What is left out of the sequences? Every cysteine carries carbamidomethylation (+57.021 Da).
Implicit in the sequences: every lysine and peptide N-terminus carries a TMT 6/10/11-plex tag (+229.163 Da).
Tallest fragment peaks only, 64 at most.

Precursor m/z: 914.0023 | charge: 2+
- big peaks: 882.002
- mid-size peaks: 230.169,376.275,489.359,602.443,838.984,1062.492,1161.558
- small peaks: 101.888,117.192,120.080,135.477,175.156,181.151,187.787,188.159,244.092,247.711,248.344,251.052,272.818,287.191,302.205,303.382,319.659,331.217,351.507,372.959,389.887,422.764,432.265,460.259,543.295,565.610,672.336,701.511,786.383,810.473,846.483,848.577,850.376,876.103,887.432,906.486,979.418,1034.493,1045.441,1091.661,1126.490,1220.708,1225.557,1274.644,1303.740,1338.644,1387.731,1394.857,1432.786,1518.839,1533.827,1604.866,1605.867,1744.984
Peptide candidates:
* TEM[Oxidation]ENEFVLIK	99%
Chemical formula: C76[13C]8H137N15[15N]2O25S; Calculated mass: 1825.9901 Da; Mass error: -0.0 ppm; Explained intensity: 74%; Bonds covered: 10 of 10; Protein: Keratin, type II cytoskeletal 8 (Krt8, P11679); Residues: 193-203; Order taken from the database: none
Fragment assignments: 120.080 -> Imm-F; 230.169 -> cleaved tag; 331.217 -> b1+; 376.275 -> y1+; 432.265 -> a2+; 460.259 -> b2+; 489.359 -> y2+; 543.295 -> b3-CH4SO+; 602.443 -> y3+; 672.336 -> b4-CH4SO+; 701.511 -> y4+; 786.383 -> b5-CH4SO+; 848.577 -> y5+; 850.376 -> b5+; 882.002 -> precursor-CH4SO++; 979.418 -> b6+; 1062.492 -> b7-CH4SO+; 1091.661 -> y7+; 1126.490 -> b7+; 1161.558 -> b8-CH4SO+; 1220.708 -> y8+; 1225.557 -> b8+; 1274.644 -> b9-CH4SO+; 1303.740 -> y9-CH4SO+; 1338.644 -> b9+; 1387.731 -> b10-CH4SO+; 1432.786 -> y10-CH4SO+

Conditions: The biological material was derived from Mus musculus. Organ cryosections UV-crosslinked (254 nm) or not, lysed, poly(A) RNPs captured on LNA2.T beads and RNase-eluted; SP3 digestion, TMT10plex labelling, high-pH fractionation; nano-LC C18 on Orbitrap Fusion Lumos, positive DDA. Cleavage enzyme: trypsin. For these measurements the instrument was Orbitrap Fusion Lumos.